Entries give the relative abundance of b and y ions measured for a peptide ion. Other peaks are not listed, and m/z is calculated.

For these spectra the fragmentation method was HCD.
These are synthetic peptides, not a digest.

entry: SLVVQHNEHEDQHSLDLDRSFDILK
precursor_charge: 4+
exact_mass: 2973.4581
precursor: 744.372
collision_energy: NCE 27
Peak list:
mass=147.113 | I=32 | ion=y1,
mass=201.123 | I=78 | ion=b2,
mass=260.197 | I=13 | ion=y2,
mass=300.192 | I=43 | ion=b3,
mass=373.281 | I=24 | ion=y3,
mass=399.260 | I=11 | ion=b4,
mass=439.758 | I=7 | ion=y7++,
mass=522.765 | I=7 | ion=b9++,
mass=553.814 | I=33 | ion=y9++,
mass=562.965 | I=5 | ion=y14+++,
mass=587.286 | I=14 | ion=b10++,
mass=644.322 | I=7 | ion=y16+++,
mass=644.799 | I=13 | ion=b11++,
mass=661.317 | I=6 | ion=b17+++,
mass=664.378 | I=9 | ion=b6,
mass=708.829 | I=6 | ion=b12++,
mass=711.385 | I=12 | ion=y12++,
mass=771.036 | I=16 | ion=y19+++,
mass=777.358 | I=9 | ion=b13++,
mass=779.915 | I=13 | ion=y13++,
mass=816.723 | I=58 | ion=y20+++,
mass=859.409 | I=38 | ion=y21+++,
mass=868.069 | I=41 | ion=b22+++,
mass=877.416 | I=10 | ion=b15++,
mass=892.432 | I=100 | ion=y22+++,
mass=901.458 | I=19 | ion=y15++,
mass=905.763 | I=36 | ion=b23+++,
mass=907.463 | I=7 | ion=b8,
mass=925.455 | I=88 | ion=y23+++,
mass=934.930 | I=18 | ion=b16++,
mass=943.458 | I=20 | ion=b24+++,
mass=965.979 | I=9 | ion=y16++,
mass=1044.522 | I=7 | ion=b9,
mass=1048.985 | I=7 | ion=b18++,
mass=1288.592 | I=6 | ion=b11,
mass=1288.610 | I=6 | ion=y21++

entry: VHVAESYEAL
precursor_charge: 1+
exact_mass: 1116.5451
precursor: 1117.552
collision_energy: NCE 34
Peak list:
mass=132.102 | I=1 | ion=y1,
mass=237.135 | I=100 | ion=b2,
mass=336.203 | I=67 | ion=b3,
mass=407.240 | I=17 | ion=b4,
mass=536.283 | I=14 | ion=b5,
mass=623.315 | I=9 | ion=b6,
mass=786.378 | I=3 | ion=b7,
mass=915.421 | I=7 | ion=b8,
mass=986.458 | I=3 | ion=b9,
mass=1018.484 | I=2 | ion=y9

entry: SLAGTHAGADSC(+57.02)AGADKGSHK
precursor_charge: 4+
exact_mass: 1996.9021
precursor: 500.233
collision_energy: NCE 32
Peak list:
mass=147.113 | I=10 | ion=y1,
mass=201.123 | I=36 | ion=b2,
mass=272.160 | I=3 | ion=b3,
mass=278.664 | I=3 | ion=y5++,
mass=284.172 | I=3 | ion=y2,
mass=329.182 | I=1 | ion=b4,
mass=336.177 | I=1 | ion=y6++,
mass=371.204 | I=2 | ion=y3,
mass=371.696 | I=2 | ion=y7++,
mass=400.206 | I=7 | ion=y8++,
mass=428.225 | I=8 | ion=y4,
mass=435.725 | I=7 | ion=y9++,
mass=515.740 | I=3 | ion=y10++,
mass=523.567 | I=23 | ion=y16+++,
mass=524.235 | I=8 | ion=b17+++,
mass=543.242 | I=1 | ion=b18+++,
mass=556.320 | I=6 | ion=y5,
mass=557.250 | I=10 | ion=y17+++,
mass=559.256 | I=10 | ion=y11++,
mass=576.257 | I=16 | ion=y18+++,
mass=599.936 | I=100 | ion=y19+++,
mass=600.259 | I=100 | ion=b13++,
mass=616.770 | I=3 | ion=y12++,
mass=637.631 | I=4 | ion=y20+++,
mass=652.288 | I=3 | ion=y13++,
mass=671.347 | I=8 | ion=y6,
mass=680.799 | I=21 | ion=y14++,
mass=716.318 | I=23 | ion=y15++,
mass=742.384 | I=6 | ion=y7,
mass=784.847 | I=3 | ion=y16++,
mass=785.849 | I=2 | ion=b17++,
mass=799.406 | I=21 | ion=y8,
mass=870.443 | I=10 | ion=y9,
mass=1030.474 | I=1 | ion=y10,
mass=1117.505 | I=1 | ion=y11

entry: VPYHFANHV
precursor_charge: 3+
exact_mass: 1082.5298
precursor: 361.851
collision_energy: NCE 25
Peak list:
mass=118.086 | I=3 | ion=y1,
mass=197.128 | I=2 | ion=b2,
mass=255.145 | I=15 | ion=y2,
mass=294.150 | I=2 | ion=y5++,
mass=362.680 | I=74 | ion=y6++,
mass=369.188 | I=11 | ion=y3,
mass=440.225 | I=19 | ion=y4,
mass=444.212 | I=37 | ion=y7++,
mass=483.733 | I=10 | ion=b8++,
mass=492.738 | I=100 | ion=y8++,
mass=497.251 | I=2 | ion=b4,
mass=587.294 | I=50 | ion=y5,
mass=724.353 | I=45 | ion=y6,
mass=829.399 | I=2 | ion=b7,
mass=887.416 | I=12 | ion=y7

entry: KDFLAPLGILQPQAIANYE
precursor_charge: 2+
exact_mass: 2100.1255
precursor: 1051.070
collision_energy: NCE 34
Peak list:
mass=148.060 | I=7 | ion=y1,
mass=244.129 | I=30 | ion=b2,
mass=311.124 | I=100 | ion=y2,
mass=391.198 | I=12 | ion=b3,
mass=425.167 | I=17 | ion=y3,
mass=478.284 | I=3 | ion=b9++,
mass=496.204 | I=13 | ion=y4,
mass=504.282 | I=22 | ion=b4,
mass=534.826 | I=4 | ion=b10++,
mass=575.319 | I=95 | ion=b5,
mass=598.856 | I=4 | ion=b11++,
mass=609.288 | I=6 | ion=y5,
mass=647.382 | I=3 | ion=b12++,
mass=672.372 | I=5 | ion=b6,
mass=680.325 | I=4 | ion=y6,
mass=711.411 | I=5 | ion=b13++,
mass=746.930 | I=16 | ion=b14++,
mass=785.456 | I=15 | ion=b7,
mass=803.472 | I=2 | ion=b15++,
mass=842.477 | I=13 | ion=b8,
mass=905.436 | I=40 | ion=y8,
mass=955.561 | I=32 | ion=b9,
mass=977.543 | I=2 | ion=b18++,
mass=1033.495 | I=2 | ion=y9,
mass=1068.645 | I=22 | ion=b10,
mass=1196.704 | I=51 | ion=b11,
mass=1293.757 | I=1 | ion=b12,
mass=1421.815 | I=2 | ion=b13,
mass=1492.852 | I=1 | ion=b14

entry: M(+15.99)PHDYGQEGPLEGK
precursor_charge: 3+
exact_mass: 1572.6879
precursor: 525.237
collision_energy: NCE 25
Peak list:
mass=147.113 | I=2 | ion=y1,
mass=204.134 | I=26 | ion=y2,
mass=245.095 | I=3 | ion=b2,
mass=249.094 | I=1 | ion=b4++,
mass=272.160 | I=27 | ion=y5++,
mass=300.671 | I=20 | ion=y6++,
mass=330.626 | I=4 | ion=b5++,
mass=333.177 | I=19 | ion=y3,
mass=359.137 | I=14 | ion=b6++,
mass=365.193 | I=2 | ion=y7++,
mass=382.154 | I=2 | ion=b3,
mass=423.166 | I=46 | ion=b7++,
mass=429.222 | I=4 | ion=y8++,
mass=446.261 | I=9 | ion=y4,
mass=487.687 | I=24 | ion=b8++,
mass=497.181 | I=8 | ion=b4,
mass=516.198 | I=11 | ion=b9++,
mass=543.314 | I=58 | ion=y5,
mass=564.724 | I=4 | ion=b10++,
mass=600.335 | I=100 | ion=y6,
mass=621.266 | I=2 | ion=b11++,
mass=660.245 | I=16 | ion=b5,
mass=665.307 | I=4 | ion=y12++,
mass=685.788 | I=1 | ion=b12++,
mass=713.833 | I=2 | ion=y13++,
mass=717.266 | I=30 | ion=b6,
mass=729.378 | I=62 | ion=y7,
mass=845.325 | I=32 | ion=b7,
mass=857.436 | I=2 | ion=y8,
mass=914.458 | I=2 | ion=y9,
mass=974.367 | I=6 | ion=b8,
mass=1031.389 | I=8 | ion=b9